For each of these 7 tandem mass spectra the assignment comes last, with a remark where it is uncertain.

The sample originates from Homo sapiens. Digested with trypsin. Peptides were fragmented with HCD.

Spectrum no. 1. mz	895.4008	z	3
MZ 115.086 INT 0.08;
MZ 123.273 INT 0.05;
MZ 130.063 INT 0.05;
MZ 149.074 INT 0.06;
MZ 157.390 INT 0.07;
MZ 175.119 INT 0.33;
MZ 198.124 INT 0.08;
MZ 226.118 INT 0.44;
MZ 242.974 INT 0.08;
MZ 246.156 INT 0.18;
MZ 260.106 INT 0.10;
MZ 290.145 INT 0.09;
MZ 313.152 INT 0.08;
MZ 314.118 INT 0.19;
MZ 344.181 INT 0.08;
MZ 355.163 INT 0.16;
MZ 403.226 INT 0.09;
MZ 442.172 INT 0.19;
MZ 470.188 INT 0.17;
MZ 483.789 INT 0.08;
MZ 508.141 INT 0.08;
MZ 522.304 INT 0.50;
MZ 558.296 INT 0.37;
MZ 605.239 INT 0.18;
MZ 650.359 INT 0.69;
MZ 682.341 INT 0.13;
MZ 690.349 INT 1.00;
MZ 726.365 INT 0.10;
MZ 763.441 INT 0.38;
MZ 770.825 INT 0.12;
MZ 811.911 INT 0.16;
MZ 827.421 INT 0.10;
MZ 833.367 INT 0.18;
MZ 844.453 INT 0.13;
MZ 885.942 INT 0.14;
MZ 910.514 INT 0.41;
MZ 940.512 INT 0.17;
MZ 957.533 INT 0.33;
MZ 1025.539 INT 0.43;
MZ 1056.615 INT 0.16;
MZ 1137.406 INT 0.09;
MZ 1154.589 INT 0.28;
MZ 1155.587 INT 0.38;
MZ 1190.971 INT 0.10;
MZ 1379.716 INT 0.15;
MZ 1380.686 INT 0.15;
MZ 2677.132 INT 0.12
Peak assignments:
m/z 175.119: y1+
m/z 246.156: y2+
m/z 522.304: y4+
m/z 650.359: y5+
m/z 763.441: y6+
m/z 910.514: y7+
m/z 1025.539: y8+
m/z 1154.589: y9+
m/z 1379.716: y11+
m/z 690.349: y11++
m/z 115.086: a2+
m/z 198.124: int. PQ-CO
m/z 226.118: int. PQ
m/z 355.163: int. PQE
m/z 470.188: int. PQED
m/z 1155.587: y9+ M+1
Candidate: AASESTEQEEGDAPQEDFIQYIAR
Confidence: probable, 90%
Cleavages seen: 9 of 23
Observed mass: 2683.181 Da
Residues the ladder does not order: A1-A13, P14-Q15, Y21-I22

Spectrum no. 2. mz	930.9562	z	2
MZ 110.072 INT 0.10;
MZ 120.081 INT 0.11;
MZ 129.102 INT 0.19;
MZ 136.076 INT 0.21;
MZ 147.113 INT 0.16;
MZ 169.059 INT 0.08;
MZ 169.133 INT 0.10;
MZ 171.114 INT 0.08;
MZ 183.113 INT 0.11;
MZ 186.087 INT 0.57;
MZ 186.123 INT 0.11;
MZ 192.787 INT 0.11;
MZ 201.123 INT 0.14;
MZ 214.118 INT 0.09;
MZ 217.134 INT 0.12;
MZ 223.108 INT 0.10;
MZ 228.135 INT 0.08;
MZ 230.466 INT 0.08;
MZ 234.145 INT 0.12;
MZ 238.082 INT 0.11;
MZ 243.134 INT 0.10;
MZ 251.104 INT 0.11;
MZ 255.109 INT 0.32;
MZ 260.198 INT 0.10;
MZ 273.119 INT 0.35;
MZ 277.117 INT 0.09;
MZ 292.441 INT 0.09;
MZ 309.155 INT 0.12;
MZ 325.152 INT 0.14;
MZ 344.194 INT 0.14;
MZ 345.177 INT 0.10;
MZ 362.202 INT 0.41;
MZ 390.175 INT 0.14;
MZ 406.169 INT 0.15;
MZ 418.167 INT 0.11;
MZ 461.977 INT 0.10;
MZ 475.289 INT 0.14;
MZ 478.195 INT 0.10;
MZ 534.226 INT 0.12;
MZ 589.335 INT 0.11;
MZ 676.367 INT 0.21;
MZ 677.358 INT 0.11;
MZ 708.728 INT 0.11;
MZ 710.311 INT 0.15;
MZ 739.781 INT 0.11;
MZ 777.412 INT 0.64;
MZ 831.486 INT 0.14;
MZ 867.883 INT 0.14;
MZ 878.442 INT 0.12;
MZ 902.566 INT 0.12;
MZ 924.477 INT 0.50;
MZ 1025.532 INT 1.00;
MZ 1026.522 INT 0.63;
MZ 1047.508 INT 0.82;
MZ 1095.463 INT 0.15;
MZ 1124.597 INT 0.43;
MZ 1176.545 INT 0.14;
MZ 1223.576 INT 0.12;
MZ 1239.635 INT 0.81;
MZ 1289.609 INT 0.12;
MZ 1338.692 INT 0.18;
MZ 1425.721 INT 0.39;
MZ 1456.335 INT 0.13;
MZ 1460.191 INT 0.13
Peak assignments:
m/z 147.113: y1+
m/z 234.145: y2+
m/z 362.202: y3+
m/z 475.289: y4+
m/z 589.335: y5+
m/z 676.367: y6+
m/z 777.412: y7+
m/z 924.477: y8+
m/z 1025.532: y9+
m/z 1124.597: y10+
m/z 1239.635: y11+
m/z 1338.692: y12+
m/z 1425.721: y13+
m/z 186.087: b2+
m/z 273.119: b3+
m/z 129.102: y1-H2O+
m/z 344.194: y3-H2O+
m/z 345.177: y3-NH3+
m/z 169.059: b2-NH3+
m/z 255.109: b3-H2O+
m/z 418.167: b4-H2O+
m/z 183.113: int. VT-H2O
m/z 201.123: int. VT
m/z 223.108: int. SY-CO
m/z 228.135: int. NI
m/z 251.104: int. SY
m/z 120.081: imm F
m/z 136.076: imm Y
Candidate: GQSYSVN(+0.98)VTFTSNIQSK
Confidence: secure, 99%
Cleavages seen: 15 of 16
Observed mass: 1859.898 Da
Residues the ladder does not order: G1-Q2

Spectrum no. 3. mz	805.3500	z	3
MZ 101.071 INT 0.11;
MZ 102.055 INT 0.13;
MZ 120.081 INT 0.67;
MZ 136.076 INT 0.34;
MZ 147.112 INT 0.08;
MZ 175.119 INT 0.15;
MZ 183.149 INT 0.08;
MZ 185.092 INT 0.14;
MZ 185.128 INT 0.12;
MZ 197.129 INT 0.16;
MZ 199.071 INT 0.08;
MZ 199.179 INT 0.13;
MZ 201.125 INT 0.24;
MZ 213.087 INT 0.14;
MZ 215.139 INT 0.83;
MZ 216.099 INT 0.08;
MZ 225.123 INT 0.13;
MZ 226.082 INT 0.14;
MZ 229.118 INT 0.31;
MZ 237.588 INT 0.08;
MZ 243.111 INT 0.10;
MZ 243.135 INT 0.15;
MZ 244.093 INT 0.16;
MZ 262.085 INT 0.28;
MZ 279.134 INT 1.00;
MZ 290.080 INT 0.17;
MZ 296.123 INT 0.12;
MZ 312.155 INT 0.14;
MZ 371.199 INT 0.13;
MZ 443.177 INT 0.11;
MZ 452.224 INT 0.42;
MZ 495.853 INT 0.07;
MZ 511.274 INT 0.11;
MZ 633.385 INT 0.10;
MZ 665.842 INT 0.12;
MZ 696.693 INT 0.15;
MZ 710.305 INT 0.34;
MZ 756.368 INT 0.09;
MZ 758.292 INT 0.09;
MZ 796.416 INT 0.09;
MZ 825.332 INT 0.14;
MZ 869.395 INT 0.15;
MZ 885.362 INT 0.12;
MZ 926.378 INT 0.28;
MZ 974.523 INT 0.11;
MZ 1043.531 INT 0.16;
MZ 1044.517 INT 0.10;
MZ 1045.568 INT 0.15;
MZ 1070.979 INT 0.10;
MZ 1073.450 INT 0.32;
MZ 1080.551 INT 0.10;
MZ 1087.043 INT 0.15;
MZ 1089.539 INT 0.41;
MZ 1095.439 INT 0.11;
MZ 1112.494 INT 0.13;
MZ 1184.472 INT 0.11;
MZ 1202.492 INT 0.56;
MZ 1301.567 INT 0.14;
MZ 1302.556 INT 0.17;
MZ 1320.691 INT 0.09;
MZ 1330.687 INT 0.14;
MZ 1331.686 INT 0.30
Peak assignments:
m/z 175.119: y1+
m/z 452.224: y4+
m/z 710.305: y6+
m/z 825.332: y7+
m/z 926.378: y8+
m/z 1073.450: y9+
m/z 1202.492: y10+
m/z 1301.567: y11+
m/z 244.093: b2+
m/z 885.362: b8+
m/z 1112.494: b10+
m/z 1184.472: y10-H2O+
m/z 226.082: b2-H2O+
m/z 1095.439: b10-NH3+
m/z 102.055: a1+
m/z 216.099: a2+
m/z 443.177: int. PSEE
m/z 101.071: imm Q
m/z 120.081: imm F
m/z 136.076: imm Y
Candidate: ENPSEEAQNLVEFTDEEGYGR as its M+1 isotope
Confidence: uncertain, 60%
Other possibilities: ENPSEEAQN(+0.98)LVEFTDEEGYGR (outside chance, 25%); other (outside chance, 15%)
Observed mass: 2413.028 Da (M+1 peak)

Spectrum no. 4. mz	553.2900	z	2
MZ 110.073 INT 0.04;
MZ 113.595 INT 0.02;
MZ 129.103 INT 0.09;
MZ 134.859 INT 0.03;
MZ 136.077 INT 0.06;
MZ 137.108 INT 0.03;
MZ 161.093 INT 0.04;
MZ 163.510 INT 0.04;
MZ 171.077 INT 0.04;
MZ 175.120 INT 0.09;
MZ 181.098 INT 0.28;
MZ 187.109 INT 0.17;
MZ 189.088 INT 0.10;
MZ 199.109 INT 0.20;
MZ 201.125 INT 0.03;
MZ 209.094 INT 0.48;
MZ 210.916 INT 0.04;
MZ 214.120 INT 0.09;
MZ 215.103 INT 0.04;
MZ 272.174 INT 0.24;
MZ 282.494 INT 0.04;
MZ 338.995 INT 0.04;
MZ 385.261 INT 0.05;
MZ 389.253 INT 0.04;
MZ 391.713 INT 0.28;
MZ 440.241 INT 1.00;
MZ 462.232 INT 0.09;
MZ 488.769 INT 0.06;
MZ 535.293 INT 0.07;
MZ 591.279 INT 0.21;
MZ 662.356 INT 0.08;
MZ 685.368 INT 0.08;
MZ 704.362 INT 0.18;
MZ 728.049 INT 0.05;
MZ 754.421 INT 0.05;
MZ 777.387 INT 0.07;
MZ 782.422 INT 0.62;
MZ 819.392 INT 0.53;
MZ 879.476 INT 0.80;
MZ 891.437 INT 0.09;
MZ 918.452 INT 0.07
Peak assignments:
m/z 175.120: y1+
m/z 272.174: y2+
m/z 385.261: y3+
m/z 685.368: y6+
m/z 782.422: y7+
m/z 391.713: y7++
m/z 879.476: y8+
m/z 440.241: y8++
m/z 488.769: y9++
m/z 209.094: b2-H2O+
m/z 199.109: a2+
Candidate: EPPPGNELPR
Confidence: secure, 99%
Cleavages seen: 7 of 9
Observed mass: 1104.565 Da
Residues the ladder does not order: G5-E7

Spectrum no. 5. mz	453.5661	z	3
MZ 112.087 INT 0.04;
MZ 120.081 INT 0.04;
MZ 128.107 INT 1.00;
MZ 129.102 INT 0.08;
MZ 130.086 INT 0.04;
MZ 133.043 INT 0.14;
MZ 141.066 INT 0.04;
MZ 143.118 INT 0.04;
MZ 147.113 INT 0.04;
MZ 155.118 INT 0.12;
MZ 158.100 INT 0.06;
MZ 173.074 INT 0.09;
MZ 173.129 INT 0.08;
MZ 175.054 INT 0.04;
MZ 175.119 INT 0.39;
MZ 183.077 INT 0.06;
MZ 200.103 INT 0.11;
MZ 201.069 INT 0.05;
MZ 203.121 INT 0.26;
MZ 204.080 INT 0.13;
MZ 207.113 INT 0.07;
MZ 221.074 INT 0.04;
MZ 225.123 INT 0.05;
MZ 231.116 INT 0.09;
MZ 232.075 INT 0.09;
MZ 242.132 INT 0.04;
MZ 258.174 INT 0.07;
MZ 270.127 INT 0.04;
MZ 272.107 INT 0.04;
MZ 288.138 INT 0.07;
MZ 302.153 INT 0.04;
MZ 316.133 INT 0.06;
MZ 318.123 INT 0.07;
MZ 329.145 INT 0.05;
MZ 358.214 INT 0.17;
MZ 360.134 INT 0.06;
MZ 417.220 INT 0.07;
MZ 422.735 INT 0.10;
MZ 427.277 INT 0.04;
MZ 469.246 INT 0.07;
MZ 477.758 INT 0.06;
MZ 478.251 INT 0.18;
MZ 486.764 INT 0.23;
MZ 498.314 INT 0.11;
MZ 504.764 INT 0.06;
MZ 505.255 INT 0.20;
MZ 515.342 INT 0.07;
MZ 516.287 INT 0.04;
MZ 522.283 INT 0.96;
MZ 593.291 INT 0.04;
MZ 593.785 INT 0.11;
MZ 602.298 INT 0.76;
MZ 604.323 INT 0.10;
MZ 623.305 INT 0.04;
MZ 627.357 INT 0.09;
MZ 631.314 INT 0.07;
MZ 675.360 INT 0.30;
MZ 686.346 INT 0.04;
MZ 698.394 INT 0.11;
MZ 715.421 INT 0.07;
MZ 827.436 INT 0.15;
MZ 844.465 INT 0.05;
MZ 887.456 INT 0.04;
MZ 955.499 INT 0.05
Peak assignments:
m/z 175.119: y1+
m/z 515.342: y4+
m/z 258.174: y4++
m/z 715.421: y6+
m/z 358.214: y6++
m/z 844.465: y7+
m/z 422.735: y7++
m/z 486.764: y8++
m/z 522.283: y9++
m/z 602.298: y10++
m/z 316.133: b2+
m/z 427.277: y3-NH3+
m/z 498.314: y4-NH3+
m/z 627.357: y5-NH3+
m/z 698.394: y6-NH3+
m/z 827.436: y7-NH3+
m/z 955.499: y8-NH3+
m/z 477.758: y8-H2O++
m/z 478.251: y8-NH3++
m/z 593.291: y10-H2O++
m/z 593.785: y10-NH3++
m/z 128.107: a1+
m/z 288.138: a2+
m/z 200.103: int. AQ
m/z 204.080: int. C(+57.02)A-CO
m/z 232.075: int. C(+57.02)A
m/z 329.145: int. AQE
m/z 360.134: int. C(+57.02)AQ
m/z 112.087: imm R-NH3
m/z 133.043: imm C(cam)
Candidate: (+42.01)-LC(+57.02)AQEAEALRR
Confidence: secure, 99%
Cleavages seen: 7 of 10
Observed mass: 1357.676 Da
Residues the ladder does not order: A6-E7, A8-R10

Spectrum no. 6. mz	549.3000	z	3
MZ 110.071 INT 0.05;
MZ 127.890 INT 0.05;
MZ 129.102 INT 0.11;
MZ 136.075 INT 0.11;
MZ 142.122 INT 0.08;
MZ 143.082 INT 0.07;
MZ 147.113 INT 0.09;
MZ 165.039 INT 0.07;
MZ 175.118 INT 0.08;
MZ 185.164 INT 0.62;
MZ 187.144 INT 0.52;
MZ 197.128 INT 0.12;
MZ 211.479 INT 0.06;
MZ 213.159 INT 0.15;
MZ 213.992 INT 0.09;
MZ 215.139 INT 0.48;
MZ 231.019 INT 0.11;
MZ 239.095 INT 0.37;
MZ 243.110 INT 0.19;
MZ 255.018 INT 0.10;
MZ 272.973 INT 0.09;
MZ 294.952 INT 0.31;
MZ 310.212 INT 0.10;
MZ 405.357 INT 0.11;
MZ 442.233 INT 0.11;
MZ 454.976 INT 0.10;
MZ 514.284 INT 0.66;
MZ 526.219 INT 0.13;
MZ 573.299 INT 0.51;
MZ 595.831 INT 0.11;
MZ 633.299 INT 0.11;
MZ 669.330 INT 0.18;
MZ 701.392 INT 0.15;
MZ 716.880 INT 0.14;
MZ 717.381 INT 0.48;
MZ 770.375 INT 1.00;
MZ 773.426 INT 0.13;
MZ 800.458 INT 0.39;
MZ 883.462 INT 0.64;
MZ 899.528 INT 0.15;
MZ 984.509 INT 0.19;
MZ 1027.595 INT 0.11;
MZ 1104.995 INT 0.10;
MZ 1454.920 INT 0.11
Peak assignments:
m/z 175.118: y1+
m/z 573.299: y5+
m/z 701.392: y6+
m/z 800.458: y7+
m/z 899.528: y8+
m/z 1027.595: y9+
m/z 595.831: y10++
m/z 717.381: y12++
m/z 213.159: b2+
m/z 185.164: a2+
m/z 136.075: imm Y
Candidate: VIN(+0.98)QYQVVKPTAER
Confidence: uncertain, 60%
Other possibilities: VINQ(+0.98)YQVVKPTAER (outside chance, 35%)
Observed mass: 1644.878 Da

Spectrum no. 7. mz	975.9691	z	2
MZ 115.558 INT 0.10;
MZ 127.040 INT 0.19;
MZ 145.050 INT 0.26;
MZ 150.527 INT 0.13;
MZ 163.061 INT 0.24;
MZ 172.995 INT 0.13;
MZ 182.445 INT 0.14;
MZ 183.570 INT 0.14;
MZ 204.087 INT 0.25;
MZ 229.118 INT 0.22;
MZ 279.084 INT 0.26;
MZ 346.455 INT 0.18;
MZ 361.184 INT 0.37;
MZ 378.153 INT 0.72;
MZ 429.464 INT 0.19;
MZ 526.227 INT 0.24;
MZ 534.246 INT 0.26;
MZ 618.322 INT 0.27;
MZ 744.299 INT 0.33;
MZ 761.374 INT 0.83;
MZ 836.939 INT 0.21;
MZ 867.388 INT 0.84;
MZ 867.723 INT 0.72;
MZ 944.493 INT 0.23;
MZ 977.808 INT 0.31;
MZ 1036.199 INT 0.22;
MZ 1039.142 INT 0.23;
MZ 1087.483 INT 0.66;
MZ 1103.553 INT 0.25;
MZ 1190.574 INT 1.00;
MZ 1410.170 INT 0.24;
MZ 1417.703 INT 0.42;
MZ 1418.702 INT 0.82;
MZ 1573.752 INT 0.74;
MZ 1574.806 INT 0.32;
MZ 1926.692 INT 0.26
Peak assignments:
m/z 361.184: y3+
m/z 618.322: y6+
m/z 1103.553: y10+
m/z 1190.574: y11+
m/z 1417.703: y13+
m/z 836.939: y16++
m/z 279.084: b2+
m/z 378.153: b3+
m/z 534.246: b5+
m/z 761.374: b7+
m/z 1573.752: b15-NH3+
Candidate: M(+15.99)MVGVNISDEQLGSIADR
Confidence: uncertain, 55%
Other possibilities: MM(+15.99)VGVNISDEQLGSIADR (outside chance, 35%)
Observed mass: 1949.924 Da